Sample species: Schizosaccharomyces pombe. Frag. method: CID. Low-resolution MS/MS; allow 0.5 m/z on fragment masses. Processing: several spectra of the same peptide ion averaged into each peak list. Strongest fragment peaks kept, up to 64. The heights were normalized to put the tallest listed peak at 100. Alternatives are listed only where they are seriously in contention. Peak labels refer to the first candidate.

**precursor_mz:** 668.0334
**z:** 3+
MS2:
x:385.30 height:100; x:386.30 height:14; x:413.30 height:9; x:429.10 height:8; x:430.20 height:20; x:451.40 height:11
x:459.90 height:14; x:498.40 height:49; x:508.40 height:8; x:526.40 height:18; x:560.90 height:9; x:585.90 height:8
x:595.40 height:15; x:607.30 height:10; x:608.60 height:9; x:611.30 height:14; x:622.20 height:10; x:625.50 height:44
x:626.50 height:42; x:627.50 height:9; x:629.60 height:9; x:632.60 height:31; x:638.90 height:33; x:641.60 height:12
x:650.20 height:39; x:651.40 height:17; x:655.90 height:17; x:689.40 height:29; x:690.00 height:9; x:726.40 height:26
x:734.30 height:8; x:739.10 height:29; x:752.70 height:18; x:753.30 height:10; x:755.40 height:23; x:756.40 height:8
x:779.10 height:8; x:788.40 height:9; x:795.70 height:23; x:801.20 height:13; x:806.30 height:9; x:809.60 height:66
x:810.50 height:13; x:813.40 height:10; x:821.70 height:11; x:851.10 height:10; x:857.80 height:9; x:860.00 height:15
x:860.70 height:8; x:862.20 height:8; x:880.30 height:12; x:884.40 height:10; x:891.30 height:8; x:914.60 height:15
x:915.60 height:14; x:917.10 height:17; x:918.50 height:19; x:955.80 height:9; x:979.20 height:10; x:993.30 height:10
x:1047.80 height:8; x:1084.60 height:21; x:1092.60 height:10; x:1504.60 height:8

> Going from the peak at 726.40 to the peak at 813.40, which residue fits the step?
The peaks are 87.00 apart, matching serine (S) with residue mass 87.03.

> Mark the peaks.
y3 (385.30); b15++ (809.60); y4 (498.40); b6 (625.50); y11++ (638.90); y13++ (739.10); b7 (726.40); y6 (755.40); y14++ (795.70); b11 (1084.60); y7 (918.50); b5 (526.40); y15++ (860.00); y10++ (595.40); b17++ (914.60); y7++ (459.90); y3 iso1 (386.30); y15-H2O++ (851.10); b8 (813.40); b4 (413.30); b5-H2O (508.40); y6 iso1 (756.40)

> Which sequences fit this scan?
1. GLLEIVTSAAEYEQLPIR, probability 99%

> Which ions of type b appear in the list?
b4, b5, b6, b7, b8, b11, b15 and b17.

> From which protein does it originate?
Pre-mRNA-splicing factor brr2 (brr2, Q9UT24), residues 1880 to 1897.